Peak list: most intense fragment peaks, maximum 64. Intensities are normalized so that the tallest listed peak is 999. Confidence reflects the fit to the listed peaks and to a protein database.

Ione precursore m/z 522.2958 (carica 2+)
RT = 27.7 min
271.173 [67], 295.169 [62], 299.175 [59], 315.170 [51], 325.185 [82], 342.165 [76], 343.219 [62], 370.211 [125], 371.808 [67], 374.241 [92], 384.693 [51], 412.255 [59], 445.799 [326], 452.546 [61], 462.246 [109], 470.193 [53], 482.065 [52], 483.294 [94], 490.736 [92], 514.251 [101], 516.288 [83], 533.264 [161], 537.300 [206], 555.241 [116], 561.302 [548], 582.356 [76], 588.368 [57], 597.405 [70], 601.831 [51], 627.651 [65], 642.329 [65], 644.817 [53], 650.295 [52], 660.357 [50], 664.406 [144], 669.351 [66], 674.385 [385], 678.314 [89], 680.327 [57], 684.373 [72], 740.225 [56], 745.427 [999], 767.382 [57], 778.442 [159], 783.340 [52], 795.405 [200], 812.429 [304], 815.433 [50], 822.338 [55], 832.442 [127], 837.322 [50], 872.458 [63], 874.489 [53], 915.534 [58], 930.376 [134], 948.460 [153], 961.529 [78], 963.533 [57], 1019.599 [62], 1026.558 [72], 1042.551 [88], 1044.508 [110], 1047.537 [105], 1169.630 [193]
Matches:
* AGGLAIVGTER: 0.99
Chemical formula: C44H78N14O15
Matched intensity: 31%
Bonds covered: 5 of 10
Source protein: Protein translocase subunit SecA (secA, A0A1M5JL05)
Neutral mass: 1042.577 Da
Residues whose order the peaks leave open: A1-G2, G3-L4, G8-R11
Labelled peaks: 299.18 b4; 370.21 b5; 483.29 b6; 561.30 y5; 582.36 b7; 674.39 y6; 745.43 y7; 915.53 y9

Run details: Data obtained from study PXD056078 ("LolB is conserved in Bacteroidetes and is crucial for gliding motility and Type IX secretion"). In terms of species, the sample is from Flavobacterium johnsoniae. The digestion used trypsin. The instrument was timsTOF Pro.